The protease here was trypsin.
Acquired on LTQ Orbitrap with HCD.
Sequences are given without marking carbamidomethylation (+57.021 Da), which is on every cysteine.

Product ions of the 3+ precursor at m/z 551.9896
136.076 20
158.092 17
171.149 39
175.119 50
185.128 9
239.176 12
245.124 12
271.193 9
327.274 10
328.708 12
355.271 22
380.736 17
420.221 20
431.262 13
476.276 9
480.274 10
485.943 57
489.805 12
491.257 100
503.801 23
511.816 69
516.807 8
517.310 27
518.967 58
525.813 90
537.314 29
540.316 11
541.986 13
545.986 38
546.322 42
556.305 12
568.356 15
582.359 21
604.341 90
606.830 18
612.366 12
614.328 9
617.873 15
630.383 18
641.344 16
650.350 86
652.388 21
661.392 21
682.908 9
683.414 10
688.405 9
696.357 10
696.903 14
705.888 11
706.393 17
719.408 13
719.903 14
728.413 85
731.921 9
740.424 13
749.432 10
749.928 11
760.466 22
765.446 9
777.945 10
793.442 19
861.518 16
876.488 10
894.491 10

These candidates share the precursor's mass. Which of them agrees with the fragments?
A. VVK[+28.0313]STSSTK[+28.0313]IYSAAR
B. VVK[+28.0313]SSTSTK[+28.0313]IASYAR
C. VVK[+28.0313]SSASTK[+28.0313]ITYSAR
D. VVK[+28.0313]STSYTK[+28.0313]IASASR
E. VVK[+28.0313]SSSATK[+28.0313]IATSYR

Best fit: D
The counts of b and y ions that match are 9 for A, 8 for B, 8 for C, 23 for D and 7 for E.

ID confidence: 90%
Assigned peaks: 175.119 y(1), 420.221 y(4), 491.257 y(5), 604.341 y(6), 760.466 y(7), 380.736 y(7)++, 861.518 y(8), 431.262 y(8)++, 556.305 y(10)++, 606.830 y(11)++, 650.350 y(12)++, 728.413 y(13)++, 485.943 y(13)+++, 777.945 y(14)++, 518.967 y(14)+++, 355.271 b(3), 630.383 b(6), 793.442 b(7), 894.491 b(8), 525.813 b(9)++, 582.359 b(10)++, 617.873 b(11)++, 661.392 b(12)++, 696.903 b(13)++, 740.424 b(14)++, 158.092 y(1)-NH3, 245.124 y(2)-NH3, 641.344 y(12)-H2O++, 719.408 y(13)-H2O++, 719.903 y(13)-NH3++, 612.366 b(6)-H2O, 876.488 b(8)-H2O, 516.807 b(9)-H2O++, 652.388 b(12)-H2O++, 731.921 b(14)-NH3++, 171.149 a(2), 327.274 a(3), 765.446 a(7), 545.986 precursor-H2O+++, 185.128 int IA, 136.076 Y immonium, 546.322 precursor-H2O+++ isotope